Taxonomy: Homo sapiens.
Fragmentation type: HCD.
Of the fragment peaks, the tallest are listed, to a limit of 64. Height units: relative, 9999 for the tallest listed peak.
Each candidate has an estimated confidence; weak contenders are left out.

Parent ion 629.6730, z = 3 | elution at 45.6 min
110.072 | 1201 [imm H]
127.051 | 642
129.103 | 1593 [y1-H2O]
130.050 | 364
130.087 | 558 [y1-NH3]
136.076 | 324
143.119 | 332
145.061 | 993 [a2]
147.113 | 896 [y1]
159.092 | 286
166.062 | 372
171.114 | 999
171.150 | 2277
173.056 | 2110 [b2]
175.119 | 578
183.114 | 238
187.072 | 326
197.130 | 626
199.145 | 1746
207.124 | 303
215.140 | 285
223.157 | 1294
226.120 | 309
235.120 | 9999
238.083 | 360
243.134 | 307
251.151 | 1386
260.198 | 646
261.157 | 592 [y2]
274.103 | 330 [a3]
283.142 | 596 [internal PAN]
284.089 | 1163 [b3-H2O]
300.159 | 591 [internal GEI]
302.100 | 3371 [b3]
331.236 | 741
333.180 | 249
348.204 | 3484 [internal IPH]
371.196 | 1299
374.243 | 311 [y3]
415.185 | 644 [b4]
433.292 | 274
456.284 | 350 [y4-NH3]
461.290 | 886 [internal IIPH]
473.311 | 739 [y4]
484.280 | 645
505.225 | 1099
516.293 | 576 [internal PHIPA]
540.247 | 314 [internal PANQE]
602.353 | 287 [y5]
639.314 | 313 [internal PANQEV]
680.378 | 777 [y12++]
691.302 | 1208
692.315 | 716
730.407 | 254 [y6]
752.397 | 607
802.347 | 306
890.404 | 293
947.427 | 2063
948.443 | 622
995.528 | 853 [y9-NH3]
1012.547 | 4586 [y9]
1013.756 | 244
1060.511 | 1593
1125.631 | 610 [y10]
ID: DGEIIPHIPANQEVLNK
Chance of being right: 0.99
Molecular formula: C83H135N23O27 | Calculated mass: 1885.9898 Da | Protein: Adenylosuccinate synthetase isozyme 2 (ADSS2, P30520) | Organism: Homo sapiens | Measured neutral mass: 1885.997 Da | Residues the ladder does not order: D1-G2, P6-H7, P9-N11